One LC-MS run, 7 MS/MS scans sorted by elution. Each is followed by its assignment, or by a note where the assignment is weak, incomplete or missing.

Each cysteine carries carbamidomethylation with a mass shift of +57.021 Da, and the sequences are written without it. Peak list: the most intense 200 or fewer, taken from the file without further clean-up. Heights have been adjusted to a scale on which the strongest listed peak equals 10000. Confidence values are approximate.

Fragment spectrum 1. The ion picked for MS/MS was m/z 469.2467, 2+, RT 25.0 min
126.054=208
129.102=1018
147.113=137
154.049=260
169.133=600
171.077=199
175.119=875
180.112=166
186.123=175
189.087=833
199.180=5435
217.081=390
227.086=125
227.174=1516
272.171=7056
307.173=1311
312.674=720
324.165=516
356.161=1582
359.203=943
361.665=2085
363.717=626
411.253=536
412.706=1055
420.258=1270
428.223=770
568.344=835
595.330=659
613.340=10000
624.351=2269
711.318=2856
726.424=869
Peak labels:
- 175.119: y1
- 272.171: y2
- 359.203: y3
- 711.318: y6
- 356.161: y6^2
- 412.706: y7^2
- 227.174: b2
- 613.340: y6-H3PO4
- 307.173: y6-H3PO4^2
- 726.424: y7-H3PO4
- 363.717: y7-H3PO4^2
- 568.344: b6-H3PO4
- 199.180: a2
- 420.258: parent-H3PO4^2
- 186.123: int(GK)
Candidates:
- LLS(ph)GKSPR: more likely than not, 70%
- LLSGKS(ph)PR: less likely, 30%
The peaks do not settle the modification site.

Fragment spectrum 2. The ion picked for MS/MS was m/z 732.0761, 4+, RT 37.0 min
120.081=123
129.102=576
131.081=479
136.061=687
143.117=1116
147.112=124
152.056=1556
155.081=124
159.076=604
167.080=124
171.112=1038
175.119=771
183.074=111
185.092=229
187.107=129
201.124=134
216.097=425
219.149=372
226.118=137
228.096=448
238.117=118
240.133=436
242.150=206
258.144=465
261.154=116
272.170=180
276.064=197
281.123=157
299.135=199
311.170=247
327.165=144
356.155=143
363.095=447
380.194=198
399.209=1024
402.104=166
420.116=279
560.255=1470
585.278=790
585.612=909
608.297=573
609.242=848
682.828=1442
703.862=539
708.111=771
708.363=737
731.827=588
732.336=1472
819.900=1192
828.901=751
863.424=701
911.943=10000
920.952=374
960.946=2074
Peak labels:
- 175.119: y1
- 399.209: y3
- 828.901: y14^2
- 171.112: b2
- 258.144: b3
- 819.900: y14-H2O^2
- 863.424: y15-H3PO4^2
- 911.943: y16-H3PO4^2
- 240.133: b3-H2O
- 311.170: b4-H2O
- 143.117: a2
- 131.081: int(AS-CO)
- 155.081: int(PG)
- 159.076: int(AS)
- 216.097: int(SAG)
- 276.064: int(CD)
- 363.095: int(SCD)
- 420.116: int(GSCD)
- 120.081: F immonium
Candidates:
- VASASAGSCDVPS(ph)PFNHRPGSHLDSHR: about even, 60%
- VASASAGSCDVPSPFNHRPGS(ph)HLDSHR: less likely, 25%
The peaks do not settle the modification site.

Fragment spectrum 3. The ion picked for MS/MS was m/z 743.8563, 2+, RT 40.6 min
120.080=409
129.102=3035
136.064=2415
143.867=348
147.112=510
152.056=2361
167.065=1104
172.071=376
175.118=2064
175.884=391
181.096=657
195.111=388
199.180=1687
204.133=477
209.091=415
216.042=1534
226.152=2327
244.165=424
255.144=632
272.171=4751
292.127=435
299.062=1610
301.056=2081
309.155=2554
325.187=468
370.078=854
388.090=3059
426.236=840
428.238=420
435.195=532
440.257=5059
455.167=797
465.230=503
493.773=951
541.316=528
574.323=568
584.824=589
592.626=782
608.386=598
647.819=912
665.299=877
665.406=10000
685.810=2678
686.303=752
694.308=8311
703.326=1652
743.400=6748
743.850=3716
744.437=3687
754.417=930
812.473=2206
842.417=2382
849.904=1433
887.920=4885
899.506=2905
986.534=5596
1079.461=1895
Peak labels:
- 175.118: y1
- 272.171: y2
- 440.257: y4
- 665.406: y6
- 812.473: y7
- 899.506: y8
- 986.534: y9
- 493.773: y9^2
- 388.090: b3
- 255.144: y2-NH3
- 584.824: y11-H3PO4^2
- 370.078: b3-H2O
- 743.850: parent^2
- 226.152: int(PK)
- 120.080: F immonium
Candidates:
- YGS(ph)LSSFPKPAPR: about even, 55%
- Y(ph)GSLSSFPKPAPR: about even, 45%
The peaks do not settle the modification site.

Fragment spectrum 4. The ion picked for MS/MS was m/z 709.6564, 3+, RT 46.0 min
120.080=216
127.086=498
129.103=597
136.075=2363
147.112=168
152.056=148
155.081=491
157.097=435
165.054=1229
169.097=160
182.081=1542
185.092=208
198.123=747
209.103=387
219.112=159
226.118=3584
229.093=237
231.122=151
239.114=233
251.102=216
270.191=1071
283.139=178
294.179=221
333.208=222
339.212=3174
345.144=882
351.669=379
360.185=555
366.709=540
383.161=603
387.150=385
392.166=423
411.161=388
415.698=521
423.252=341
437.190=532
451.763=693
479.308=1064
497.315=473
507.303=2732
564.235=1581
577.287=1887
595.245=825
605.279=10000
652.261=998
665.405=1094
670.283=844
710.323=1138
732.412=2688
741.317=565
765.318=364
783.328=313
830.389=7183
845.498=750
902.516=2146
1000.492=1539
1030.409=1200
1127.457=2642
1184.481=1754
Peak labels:
- 182.081: y1
- 345.144: y2
- 670.283: y5
- 741.317: y6
- 1030.409: y9
- 1127.457: y10
- 564.235: y10^2
- 1184.481: y11
- 270.191: b2
- 437.190: b3
- 605.279: b5
- 351.669: b6^2
- 830.389: b7
- 415.698: b7^2
- 1000.492: b9
- 127.086: b2-NH3^2
- 339.212: b3-H3PO4
- 507.303: b5-H3PO4
- 732.412: b7-H3PO4
- 366.709: b7-H3PO4^2
- 845.498: b8-H3PO4
- 423.252: b8-H3PO4^2
- 902.516: b9-H3PO4
- 451.763: b9-H3PO4^2
- 577.287: a5
- 155.081: int(GP)
- 157.097: int(PS-CO)
- 169.097: int(PA)
- 185.092: int(PS)
- 198.123: int(PQ-CO)
- 209.103: int(AH)
- 226.118: int(PQ)
- 239.114: int(HT)
- 251.102: int(SY)
- 387.150: int(PSSD)
- 411.161: int(SDAH)
- 595.245: int(PSSDAH)
- 136.075: Y immonium
Candidates:
- RLS(ph)PAPQLGPSSDAHTSYY: almost certain, 99%

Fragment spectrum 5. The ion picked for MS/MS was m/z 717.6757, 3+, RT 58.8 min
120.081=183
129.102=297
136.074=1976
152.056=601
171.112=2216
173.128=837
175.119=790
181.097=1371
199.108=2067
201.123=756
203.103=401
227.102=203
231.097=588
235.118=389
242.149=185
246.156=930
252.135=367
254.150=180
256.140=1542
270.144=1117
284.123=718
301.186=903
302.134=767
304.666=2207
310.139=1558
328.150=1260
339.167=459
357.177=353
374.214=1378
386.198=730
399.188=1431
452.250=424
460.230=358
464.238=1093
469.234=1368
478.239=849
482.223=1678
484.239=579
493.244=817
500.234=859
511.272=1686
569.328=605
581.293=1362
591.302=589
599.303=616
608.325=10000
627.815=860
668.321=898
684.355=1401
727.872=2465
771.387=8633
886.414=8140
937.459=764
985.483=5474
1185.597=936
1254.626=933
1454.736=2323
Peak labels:
- 175.119: y1
- 246.156: y2
- 374.214: y3
- 511.272: y4
- 256.140: y4^2
- 608.325: y5
- 304.666: y5^2
- 771.387: y6
- 386.198: y6^2
- 886.414: y7
- 985.483: y8
- 493.244: y8^2
- 1185.597: y10
- 199.108: b2
- 328.150: b3
- 399.188: b4
- 500.234: b5
- 599.303: b6
- 591.302: y5-NH3
- 484.239: y8-H2O^2
- 1254.626: y11-H3PO4
- 627.815: y11-H3PO4^2
- 684.355: y12-H3PO4^2
- 1454.736: y13-H3PO4
- 727.872: y13-H3PO4^2
- 181.097: b2-H2O
- 310.139: b3-H2O
- 482.223: b5-H2O
- 581.293: b6-H2O
- 668.321: b7-H2O
- 171.112: a2
- 173.128: int(TV-CO)
- 201.123: int(TV)
- 203.103: int(TE-CO)
- 231.097: int(TE)
- 235.118: int(PH)
- 284.123: int(TEA-H2O)
- 302.134: int(TEA)
- 136.074: Y immonium
Candidates:
- PTEATVSLS(ph)SLVDYPHQAR: almost certain, 98%

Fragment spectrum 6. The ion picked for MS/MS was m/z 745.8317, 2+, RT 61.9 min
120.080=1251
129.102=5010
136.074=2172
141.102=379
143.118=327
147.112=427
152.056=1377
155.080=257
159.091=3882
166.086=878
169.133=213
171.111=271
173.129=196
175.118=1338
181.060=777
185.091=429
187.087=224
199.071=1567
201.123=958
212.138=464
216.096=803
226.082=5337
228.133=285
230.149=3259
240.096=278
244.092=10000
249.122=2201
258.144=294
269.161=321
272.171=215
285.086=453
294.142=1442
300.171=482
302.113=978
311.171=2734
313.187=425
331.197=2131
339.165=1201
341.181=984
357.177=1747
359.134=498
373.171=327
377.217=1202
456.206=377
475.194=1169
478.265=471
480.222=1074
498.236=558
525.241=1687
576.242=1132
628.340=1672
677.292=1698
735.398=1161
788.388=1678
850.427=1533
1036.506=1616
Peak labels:
- 166.086: y1
- 475.194: y3
- 576.242: y4
- 677.292: y5
- 244.092: b2
- 357.177: b3
- 249.122: y2-H3PO4
- 377.217: y3-H3PO4
- 478.265: y4-H3PO4
- 735.398: y7-H3PO4
- 850.427: y8-H3PO4
- 1036.506: y9-H3PO4
- 226.082: b2-H2O
- 339.165: b3-H2O
- 525.241: b4-H2O
- 216.096: a2
- 173.129: int(VT-CO)
- 201.123: int(VT)
- 212.138: int(TK-H2O)
- 228.133: int(NI)
- 230.149: int(TK)
- 258.144: int(GVT)
- 300.171: int(IW)
- 302.113: int(WD)
- 313.187: int(TTK-H2O)
- 331.197: int(TTK)
- 359.134: int(WDG)
- 373.171: int(DGVT)
- 120.080: F immonium
- 159.091: W immonium
Candidates:
- ENIWDGVTTKT(ph)F: almost certain, 99%

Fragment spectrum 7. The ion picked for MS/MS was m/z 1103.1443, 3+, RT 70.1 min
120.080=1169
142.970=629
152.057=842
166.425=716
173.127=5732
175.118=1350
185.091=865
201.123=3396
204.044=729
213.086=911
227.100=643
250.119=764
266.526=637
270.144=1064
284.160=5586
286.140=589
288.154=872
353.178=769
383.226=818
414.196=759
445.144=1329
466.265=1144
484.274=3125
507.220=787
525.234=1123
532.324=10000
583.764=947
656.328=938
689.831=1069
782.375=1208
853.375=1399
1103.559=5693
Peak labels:
- 175.118: y1
- 532.324: y4
- 853.375: y14^2
- 201.123: b2
- 288.154: b3
- 270.144: b3-H2O
- 383.226: b4-H2O
- 484.274: b5-H3PO4
- 173.127: a2
- 185.091: int(PD-CO)
- 213.086: int(PD)
- 120.080: F immonium
Candidates:
- TVSLT(ph)PS(ph)PTTQVETPDLVDHDNTS(ph)PLFR: less likely, 30%
- TVSLTPS(ph)PTTQVET(ph)PDLVDHDNTS(ph)PLFR: less likely, 15%
- TVSLT(ph)PSPTTQVET(ph)PDLVDHDNTS(ph)PLFR: less likely, 10%
The peaks do not settle the modification site.

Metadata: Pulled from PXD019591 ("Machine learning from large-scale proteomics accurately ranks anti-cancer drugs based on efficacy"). The sample was prepared from Homo sapiens. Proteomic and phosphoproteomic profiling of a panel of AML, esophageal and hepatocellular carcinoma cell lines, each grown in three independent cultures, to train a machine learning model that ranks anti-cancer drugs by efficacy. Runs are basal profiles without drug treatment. Sample details: material: cancer cell line. Proteins were subjected to digestion with trypsin. Instrument for these spectra: Q Exactive Plus.